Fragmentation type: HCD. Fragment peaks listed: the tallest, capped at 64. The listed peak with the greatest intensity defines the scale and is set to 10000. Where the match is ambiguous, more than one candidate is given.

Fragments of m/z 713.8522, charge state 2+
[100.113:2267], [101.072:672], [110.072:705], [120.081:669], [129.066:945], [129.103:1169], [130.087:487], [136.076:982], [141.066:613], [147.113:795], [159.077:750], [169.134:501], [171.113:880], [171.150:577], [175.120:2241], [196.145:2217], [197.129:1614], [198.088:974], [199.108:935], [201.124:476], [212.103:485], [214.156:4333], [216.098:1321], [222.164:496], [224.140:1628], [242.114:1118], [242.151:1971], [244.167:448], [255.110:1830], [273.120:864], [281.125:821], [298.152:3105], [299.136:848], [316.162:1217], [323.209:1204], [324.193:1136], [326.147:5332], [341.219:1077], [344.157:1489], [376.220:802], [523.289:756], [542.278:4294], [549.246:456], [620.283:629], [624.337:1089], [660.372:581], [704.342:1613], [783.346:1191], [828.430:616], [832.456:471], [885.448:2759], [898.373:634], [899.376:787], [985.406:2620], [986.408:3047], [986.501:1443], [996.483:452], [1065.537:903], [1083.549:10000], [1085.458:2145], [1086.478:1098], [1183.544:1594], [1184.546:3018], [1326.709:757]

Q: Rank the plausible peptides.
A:
1) GGTGAPTGGFTFGTAK (99%)

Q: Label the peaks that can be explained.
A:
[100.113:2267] unknown, [101.072:672] unknown, [110.072:705] unknown, [120.081:669] Imm-F, [129.066:945] unknown, [129.103:1169] y1-H2O, [130.087:487] y1-NH3, [136.076:982] unknown, [141.066:613] unknown, [147.113:795] y1, [159.077:750] unknown, [169.134:501] unknown, [171.113:880] unknown, [171.150:577] unknown, [175.120:2241] unknown, [196.145:2217] unknown, [197.129:1614] unknown, [198.088:974] b3-H2O, [199.108:935] unknown, [201.124:476] y2-NH3, [212.103:485] unknown, [214.156:4333] unknown, [216.098:1321] b3, [222.164:496] unknown, [224.140:1628] unknown, [242.114:1118] unknown, [242.151:1971] unknown, [244.167:448] unknown, [255.110:1830] b4-H2O, [273.120:864] b4, [281.125:821] unknown, [298.152:3105] unknown, [299.136:848] unknown, [316.162:1217] a5, [323.209:1204] unknown, [324.193:1136] unknown, [326.147:5332] b5-H2O, [341.219:1077] unknown, [344.157:1489] b5, [376.220:802] y4, [523.289:756] y5, [542.278:4294] y11 2+, [549.246:456] unknown, [620.283:629] unknown, [624.337:1089] y6, [660.372:581] unknown, [704.342:1613] unknown, [783.346:1191] unknown, [828.430:616] y8, [832.456:471] unknown, [885.448:2759] y9, [898.373:634] unknown, [899.376:787] unknown, [985.406:2620] unknown, [986.408:3047] unknown, [986.501:1443] y10, [996.483:452] unknown, [1065.537:903] y11-H2O, [1083.549:10000] y11, [1085.458:2145] unknown, [1086.478:1098] unknown, [1183.544:1594] unknown, [1184.546:3018] unknown, [1326.709:757] unknown

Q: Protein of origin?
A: Nuclear pore glycoprotein p62 (NUP62, P37198), residues 7 to 22.